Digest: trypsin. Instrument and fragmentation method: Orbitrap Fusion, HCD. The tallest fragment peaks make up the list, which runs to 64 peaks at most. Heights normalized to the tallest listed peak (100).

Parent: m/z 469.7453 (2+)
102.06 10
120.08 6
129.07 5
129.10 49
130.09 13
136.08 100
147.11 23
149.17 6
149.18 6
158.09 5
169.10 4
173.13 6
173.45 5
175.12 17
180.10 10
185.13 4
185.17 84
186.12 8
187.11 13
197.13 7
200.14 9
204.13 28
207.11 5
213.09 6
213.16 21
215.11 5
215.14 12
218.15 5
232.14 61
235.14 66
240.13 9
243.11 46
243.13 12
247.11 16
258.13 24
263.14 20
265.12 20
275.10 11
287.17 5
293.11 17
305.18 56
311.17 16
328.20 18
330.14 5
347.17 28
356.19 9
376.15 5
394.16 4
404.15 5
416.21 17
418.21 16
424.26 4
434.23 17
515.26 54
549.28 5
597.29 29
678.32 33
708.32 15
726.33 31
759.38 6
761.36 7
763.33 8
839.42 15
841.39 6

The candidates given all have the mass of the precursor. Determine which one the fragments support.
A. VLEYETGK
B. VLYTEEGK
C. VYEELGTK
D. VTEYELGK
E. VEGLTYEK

Candidate A.

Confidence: confident
Assignments:
* 136.08 = imm. Y
* 185.17 = a2+
* 305.18 = y3+
* 129.10 = y1-H2O+
* 726.33 = y6+
* 597.29 = y5+
* 204.13 = y2+
* 147.11 = y1+
* 213.16 = b2+
* 416.21 = y4-H2O+
* 434.23 = y4+
* 839.42 = y7+
* 708.32 = y6-H2O+
* 187.11 = y2-NH3+
* 130.09 = y1-NH3+
* 102.06 = imm. E
* 186.12 = y2-H2O+
* 376.15 = int YET-H2O
* 287.17 = y3-H2O+
* 394.16 = int YET